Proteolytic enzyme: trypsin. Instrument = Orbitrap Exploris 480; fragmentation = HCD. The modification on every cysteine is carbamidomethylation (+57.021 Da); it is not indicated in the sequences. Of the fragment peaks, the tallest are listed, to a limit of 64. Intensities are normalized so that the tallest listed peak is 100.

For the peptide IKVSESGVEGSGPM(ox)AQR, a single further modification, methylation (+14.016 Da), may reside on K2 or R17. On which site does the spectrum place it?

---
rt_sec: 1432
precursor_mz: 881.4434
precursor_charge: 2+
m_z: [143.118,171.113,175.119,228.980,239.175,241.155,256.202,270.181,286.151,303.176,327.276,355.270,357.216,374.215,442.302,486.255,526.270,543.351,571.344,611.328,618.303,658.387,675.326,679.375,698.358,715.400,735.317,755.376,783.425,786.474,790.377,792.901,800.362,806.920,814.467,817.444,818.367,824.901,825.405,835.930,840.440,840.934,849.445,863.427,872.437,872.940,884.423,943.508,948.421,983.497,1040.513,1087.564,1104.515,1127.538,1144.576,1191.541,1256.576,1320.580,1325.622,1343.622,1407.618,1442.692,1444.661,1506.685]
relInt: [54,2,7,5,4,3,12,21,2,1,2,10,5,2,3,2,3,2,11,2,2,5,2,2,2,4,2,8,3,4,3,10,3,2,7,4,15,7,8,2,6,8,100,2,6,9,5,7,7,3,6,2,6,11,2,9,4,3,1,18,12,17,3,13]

The residue carrying it is K2: IK(me)VSESGVEGSGPM(ox)AQR. Ion evidence (b2+ at 256.202, y14+ at 1407.618 and y15+ at 1506.685) fits K2, not R17.

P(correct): 85%
Assigned peaks: 849.45 prec-CH4SO++ | 1343.62 y14-CH4SO+ | 1442.69 b15-NH3+ | 1506.69 y15+ | 256.20 b2+ | 1407.62 y14+ | 1127.54 y12-CH4SO+ | 571.34 b5+ | 792.90 y16-CH4SO++ | 355.27 b3+ | 872.94 prec-H2O++ isotope | 1191.54 y12+ | 825.41 y16++ isotope | 755.38 y8-CH4SO+ | 948.42 y9+ | 943.51 b9+ | 824.90 y16++ | 814.47 b8+ | 175.12 y1+ | 1040.51 y11-CH4SO+ | 1104.52 y11+ | 872.44 prec-H2O++ | 884.42 y9-CH4SO+ | 239.18 b2-NH3+ | 786.47 a8+ | 715.40 b7+ | 1320.58 y13+ | 983.50 b10-NH3+ | 442.30 b4+ | 374.22 y3+ | 675.33 y6+ | 543.35 a5+ | 611.33 y6-CH4SO+ | 1144.58 b12+ | 327.28 a3+ | 286.15 y2-NH3+ | 1087.56 b11+ | 618.30 y5+ | 698.36 y7-CH4SO+ | 303.18 y2+